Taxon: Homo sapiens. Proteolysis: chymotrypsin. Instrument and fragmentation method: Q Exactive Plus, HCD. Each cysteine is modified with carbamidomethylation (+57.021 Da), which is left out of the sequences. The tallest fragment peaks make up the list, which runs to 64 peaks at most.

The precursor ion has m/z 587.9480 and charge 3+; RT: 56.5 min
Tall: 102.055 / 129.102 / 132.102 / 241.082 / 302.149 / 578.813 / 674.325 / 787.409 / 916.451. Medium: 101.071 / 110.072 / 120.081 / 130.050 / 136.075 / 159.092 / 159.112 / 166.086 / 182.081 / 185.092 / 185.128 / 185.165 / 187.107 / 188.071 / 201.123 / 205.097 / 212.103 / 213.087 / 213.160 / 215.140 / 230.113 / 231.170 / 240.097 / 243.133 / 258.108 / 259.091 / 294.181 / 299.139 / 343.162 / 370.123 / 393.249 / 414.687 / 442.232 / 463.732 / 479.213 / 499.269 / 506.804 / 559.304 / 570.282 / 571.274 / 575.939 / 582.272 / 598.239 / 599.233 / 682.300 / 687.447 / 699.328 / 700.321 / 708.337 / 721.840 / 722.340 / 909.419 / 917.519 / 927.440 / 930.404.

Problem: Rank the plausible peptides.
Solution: {"QTKTEEEEIDRTPW": "99%"}

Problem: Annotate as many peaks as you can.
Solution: 674.325 y5; 102.055 E immonium; 787.409 y6; 302.149 y2; 916.451 y7; 700.321 b6-NH3; 559.304 y4; 101.071 a1; 230.113 b2; 205.097 y1; 213.087 b2-NH3; 571.274 b5-NH3; 722.340 b12-NH3^2; 159.092 W immonium; 721.840 b12-H2O^2; 570.282 b5-H2O; 479.213 b8-H2O^2; 442.232 b4-NH3; 582.272 p-NH3^3; 699.328 b6-H2O; 212.103 b2-H2O; 414.687 b7-H2O^2

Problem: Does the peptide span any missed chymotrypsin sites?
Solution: It has none.

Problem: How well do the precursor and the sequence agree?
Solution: Compared with the calculated m/z (587.9478), the error amounts to +0.3 ppm.

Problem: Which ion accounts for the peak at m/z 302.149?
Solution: Assignment for m/z 302.149: y2, i.e. the last 2 residues (PW), charge 1+.

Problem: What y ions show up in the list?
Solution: y1, y2, y4, y5, y6 and y7.